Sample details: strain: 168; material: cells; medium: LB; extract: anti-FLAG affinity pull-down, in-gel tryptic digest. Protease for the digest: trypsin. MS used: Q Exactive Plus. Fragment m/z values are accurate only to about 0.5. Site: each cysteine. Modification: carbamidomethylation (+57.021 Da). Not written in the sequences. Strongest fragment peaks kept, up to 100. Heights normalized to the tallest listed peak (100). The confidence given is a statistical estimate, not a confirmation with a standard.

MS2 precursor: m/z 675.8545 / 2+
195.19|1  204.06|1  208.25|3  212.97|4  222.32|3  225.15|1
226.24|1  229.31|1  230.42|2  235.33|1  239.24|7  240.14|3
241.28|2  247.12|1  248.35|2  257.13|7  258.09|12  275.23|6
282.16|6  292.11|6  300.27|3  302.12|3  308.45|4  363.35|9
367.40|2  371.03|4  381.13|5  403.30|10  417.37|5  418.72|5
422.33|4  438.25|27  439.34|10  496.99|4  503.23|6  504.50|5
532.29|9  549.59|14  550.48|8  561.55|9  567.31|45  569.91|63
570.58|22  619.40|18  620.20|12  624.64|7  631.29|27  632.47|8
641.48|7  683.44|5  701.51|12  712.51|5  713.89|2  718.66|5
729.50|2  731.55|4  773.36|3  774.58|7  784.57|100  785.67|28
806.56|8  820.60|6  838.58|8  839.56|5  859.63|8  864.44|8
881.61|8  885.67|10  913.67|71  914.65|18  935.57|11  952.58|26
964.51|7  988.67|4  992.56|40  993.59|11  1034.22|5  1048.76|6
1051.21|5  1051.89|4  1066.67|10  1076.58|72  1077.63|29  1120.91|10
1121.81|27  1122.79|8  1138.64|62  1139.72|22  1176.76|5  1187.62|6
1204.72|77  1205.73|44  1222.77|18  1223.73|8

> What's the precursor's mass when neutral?
Multiplying (m/z − 1.00728) by 2 gives a neutral mass of 1349.694 Da.

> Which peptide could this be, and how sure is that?
LVSVNRDEYQK
Assignment confidence: 99%

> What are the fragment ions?
  275.23 y2
  438.25 y3
  567.31 y4
  838.58 y6
  952.58 y7
  1138.64 y9
  569.91 y9++
  619.40 y10++
  300.27 b3
  784.57 b7
  913.67 b8
  1076.58 b9
  1204.72 b10
  935.57 y7-NH3
  1187.62 b10-NH3
  641.48 a6
  439.34 y3 isotope
  785.67 b7 isotope
  839.56 y6 isotope
  914.65 b8 isotope
  1077.63 b9 isotope
  1139.72 y9 isotope
  1205.73 b10 isotope

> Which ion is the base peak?
m/z 784.57 represents b7, namely the first 7 residues (LVSVNRD), charge 1+.

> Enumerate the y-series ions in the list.
y2, y3, y4, y6, y7, y9 and y10.

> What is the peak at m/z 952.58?
The signal at m/z 952.58 is annotated y7: the last 7 residues (NRDEYQK), charge 1+.